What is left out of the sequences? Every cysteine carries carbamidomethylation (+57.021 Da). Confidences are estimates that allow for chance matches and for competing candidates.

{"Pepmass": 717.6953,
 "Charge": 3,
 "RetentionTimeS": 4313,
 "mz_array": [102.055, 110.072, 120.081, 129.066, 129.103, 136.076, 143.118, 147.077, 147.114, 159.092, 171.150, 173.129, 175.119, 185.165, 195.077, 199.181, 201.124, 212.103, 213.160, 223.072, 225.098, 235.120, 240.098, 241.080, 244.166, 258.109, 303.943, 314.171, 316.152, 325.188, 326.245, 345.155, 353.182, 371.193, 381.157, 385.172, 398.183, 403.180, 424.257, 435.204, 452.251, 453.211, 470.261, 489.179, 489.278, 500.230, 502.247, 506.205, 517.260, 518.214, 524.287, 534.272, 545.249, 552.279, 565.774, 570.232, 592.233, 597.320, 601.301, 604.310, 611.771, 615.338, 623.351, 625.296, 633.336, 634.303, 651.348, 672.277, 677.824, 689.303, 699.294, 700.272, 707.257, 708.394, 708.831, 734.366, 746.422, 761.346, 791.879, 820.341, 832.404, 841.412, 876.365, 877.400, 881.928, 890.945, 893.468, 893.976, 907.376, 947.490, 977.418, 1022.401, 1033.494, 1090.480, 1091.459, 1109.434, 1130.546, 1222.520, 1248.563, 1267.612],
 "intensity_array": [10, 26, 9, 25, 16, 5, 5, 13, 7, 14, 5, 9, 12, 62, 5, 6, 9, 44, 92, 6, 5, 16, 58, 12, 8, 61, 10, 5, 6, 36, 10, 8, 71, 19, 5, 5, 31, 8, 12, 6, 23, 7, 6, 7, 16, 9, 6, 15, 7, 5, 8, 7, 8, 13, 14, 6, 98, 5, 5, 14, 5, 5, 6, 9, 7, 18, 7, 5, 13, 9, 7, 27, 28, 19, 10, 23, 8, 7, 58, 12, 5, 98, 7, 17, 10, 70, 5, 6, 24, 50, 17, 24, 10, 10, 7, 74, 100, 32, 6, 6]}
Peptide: EQIVVDLSHPGVSADDQVSR, probability 99%
Modified residues: none | Formula: C90H147N27O34 | Mass error: +1.7 ppm | Matched intensity: 54% | Protein match: UDP-glucose 6-dehydrogenase (Ugdh, O70475) | Protein positions: 374-393 | Species: Mus musculus | Measured neutral mass: 2150.064 Da
Matched peaks:
m/z 102.06: a1
m/z 110.07: immonium H
m/z 173.13: int(LS-CO)
m/z 175.12: y1
m/z 185.17: int(IV-CO)
m/z 201.12: int(LS)
m/z 213.16: int(IV)
m/z 225.10: int(SH)
m/z 235.12: int(HP)
m/z 240.10: b2-H2O
m/z 241.08: b2-NH3
m/z 258.11: b2
m/z 314.17: int(VVD)
m/z 316.15: int(DLS)
m/z 353.18: b3-H2O
m/z 371.19: b3
m/z 452.25: b4-H2O
m/z 453.21: int(DLSH)
m/z 470.26: b4
m/z 489.28: y4
m/z 565.77: y11^2
m/z 604.31: y5
m/z 625.30: y12-H2O^2
m/z 634.30: y12^2
m/z 677.82: y13^2
m/z 734.37: y14^2
m/z 791.88: y15^2
m/z 832.40: y16-H2O^2
m/z 841.41: y16^2
m/z 877.40: y8
m/z 890.95: y17^2
m/z 947.49: y18^2
m/z 1033.49: y10
m/z 1130.55: y11
m/z 1267.61: y12

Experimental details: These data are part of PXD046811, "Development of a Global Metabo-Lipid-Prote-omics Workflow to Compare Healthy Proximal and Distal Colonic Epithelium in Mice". Taxonomy: Mus musculus. Recorded for this sample: genotype: wild type; health: healthy. The digestion used trypsin. Fragment spectra were generated by HCD and measured on Q Exactive HF-X.